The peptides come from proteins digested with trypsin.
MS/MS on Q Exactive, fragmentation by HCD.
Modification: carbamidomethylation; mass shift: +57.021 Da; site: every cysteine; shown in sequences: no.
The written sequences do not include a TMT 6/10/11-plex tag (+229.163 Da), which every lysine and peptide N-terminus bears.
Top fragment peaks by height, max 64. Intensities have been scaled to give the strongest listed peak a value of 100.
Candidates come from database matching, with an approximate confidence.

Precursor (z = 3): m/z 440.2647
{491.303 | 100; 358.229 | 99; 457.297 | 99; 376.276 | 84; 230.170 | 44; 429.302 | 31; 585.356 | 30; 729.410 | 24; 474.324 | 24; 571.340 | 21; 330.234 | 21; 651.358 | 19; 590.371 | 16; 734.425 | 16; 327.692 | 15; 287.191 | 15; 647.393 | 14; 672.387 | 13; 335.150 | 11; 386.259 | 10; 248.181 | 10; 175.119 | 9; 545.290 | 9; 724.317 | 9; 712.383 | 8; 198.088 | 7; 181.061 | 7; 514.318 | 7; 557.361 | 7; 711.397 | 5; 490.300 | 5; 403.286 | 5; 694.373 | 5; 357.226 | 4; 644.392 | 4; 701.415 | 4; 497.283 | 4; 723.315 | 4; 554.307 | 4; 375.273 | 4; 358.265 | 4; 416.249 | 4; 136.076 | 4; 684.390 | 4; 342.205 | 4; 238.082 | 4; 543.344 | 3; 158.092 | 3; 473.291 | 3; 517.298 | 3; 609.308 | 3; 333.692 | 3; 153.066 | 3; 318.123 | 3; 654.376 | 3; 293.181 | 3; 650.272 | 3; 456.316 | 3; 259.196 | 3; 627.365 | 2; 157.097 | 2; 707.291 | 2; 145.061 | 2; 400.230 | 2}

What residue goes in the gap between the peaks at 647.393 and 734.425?
The gap is 87.032, which matches serine (S), residue mass 87.032.

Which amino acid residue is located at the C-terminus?
Lysine (K)

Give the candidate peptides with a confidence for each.
GAVQSGVDK [good]

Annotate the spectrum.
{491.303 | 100 [y2]; 358.229 | 99 [b2]; 457.297 | 99 [b3]; 376.276 | 84 [y1]; 230.170 | 44 [tag ion]; 429.302 | 31 [a3]; 585.356 | 30 [b4]; 729.410 | 24 [b6]; 474.324 | 24 [?]; 571.340 | 21 [?]; 330.234 | 21 [a2]; 651.358 | 19 [?]; 590.371 | 16 [y3]; 734.425 | 16 [y5]; 327.692 | 15 [?]; 287.191 | 15 [b1]; 647.393 | 14 [y4]; 672.387 | 13 [b5]; 335.150 | 11 [?]; 386.259 | 10 [?]; 248.181 | 10 [?]; 175.119 | 9 [?]; 545.290 | 9 [?]; 724.317 | 9 [?]; 712.383 | 8 [b6-NH3]; 198.088 | 7 [?]; 181.061 | 7 [?]; 514.318 | 7 [?]; 557.361 | 7 [a4]; 711.397 | 5 [b6-H2O]; 490.300 | 5 [?]; 403.286 | 5 [?]; 694.373 | 5 [?]; 357.226 | 4 [?]; 644.392 | 4 [a5]; 701.415 | 4 [a6]; 497.283 | 4 [?]; 723.315 | 4 [?]; 554.307 | 4 [?]; 375.273 | 4 [?]; 358.265 | 4 [y1-H2O]; 416.249 | 4 [?]; 136.076 | 4 [?]; 684.390 | 4 [?]; 342.205 | 4 [?]; 238.082 | 4 [?]; 543.344 | 3 [?]; 158.092 | 3 [?]; 473.291 | 3 [y2-H2O]; 517.298 | 3 [?]; 609.308 | 3 [?]; 333.692 | 3 [?]; 153.066 | 3 [?]; 318.123 | 3 [?]; 654.376 | 3 [b5-H2O]; 293.181 | 3 [?]; 650.272 | 3 [?]; 456.316 | 3 [?]; 259.196 | 3 [a1]; 627.365 | 2 [?]; 157.097 | 2 [GV internal]; 707.291 | 2 [?]; 145.061 | 2 [SG internal]; 400.230 | 2 [?]}